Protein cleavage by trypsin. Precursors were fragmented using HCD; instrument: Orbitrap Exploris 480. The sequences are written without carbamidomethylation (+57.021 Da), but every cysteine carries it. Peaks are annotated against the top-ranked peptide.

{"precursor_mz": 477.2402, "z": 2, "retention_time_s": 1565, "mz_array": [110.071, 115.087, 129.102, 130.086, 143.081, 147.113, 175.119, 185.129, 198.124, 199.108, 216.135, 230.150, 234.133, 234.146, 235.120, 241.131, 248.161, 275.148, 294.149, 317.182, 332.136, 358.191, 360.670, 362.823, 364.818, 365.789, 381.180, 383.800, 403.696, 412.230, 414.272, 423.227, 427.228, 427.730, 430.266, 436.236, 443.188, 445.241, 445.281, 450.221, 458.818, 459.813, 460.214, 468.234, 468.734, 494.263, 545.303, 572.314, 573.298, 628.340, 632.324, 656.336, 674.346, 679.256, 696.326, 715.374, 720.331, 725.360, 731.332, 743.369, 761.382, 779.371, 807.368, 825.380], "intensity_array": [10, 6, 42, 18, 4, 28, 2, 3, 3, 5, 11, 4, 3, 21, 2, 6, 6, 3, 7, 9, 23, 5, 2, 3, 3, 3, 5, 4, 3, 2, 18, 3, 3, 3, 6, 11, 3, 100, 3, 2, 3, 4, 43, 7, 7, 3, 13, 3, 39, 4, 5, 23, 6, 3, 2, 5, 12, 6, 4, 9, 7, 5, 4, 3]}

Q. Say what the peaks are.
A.
y1 +K: 147.113
y2 +S: 234.146
y3 +M[Oxidation]: 381.180
y4 +I: 494.263
y6 +SD: 696.326
b4: 460.214
b5 +I: 573.298
b6 +M[Oxidation]: 720.331
b6^2: 360.670
b7 +S: 807.368
y1-H2O: 129.102
y1-NH3: 130.086
y2-H2O: 216.135
y3-CH4SO: 317.182
y4-CH4SO: 430.266
y6-CH4SO: 632.324
b2-NH3: 241.131
b4-NH3: 443.188
b6-CH4SO: 656.336
b7-CH4SO: 743.369
a5: 545.303
a7: 779.371
prec-CH4SO^2: 445.241
prec-H2O^2: 468.234
prec-H2O^2+i: 468.734

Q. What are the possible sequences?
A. TRSDIM[Oxidation]SK (prob. 99%)

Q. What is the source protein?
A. Chemotaxis protein (GQ588_03170, A0A857DFY5), residues 77 to 84.

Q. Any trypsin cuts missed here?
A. missed=1; after R2.

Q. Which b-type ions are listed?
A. b4, b5, b6 and b7.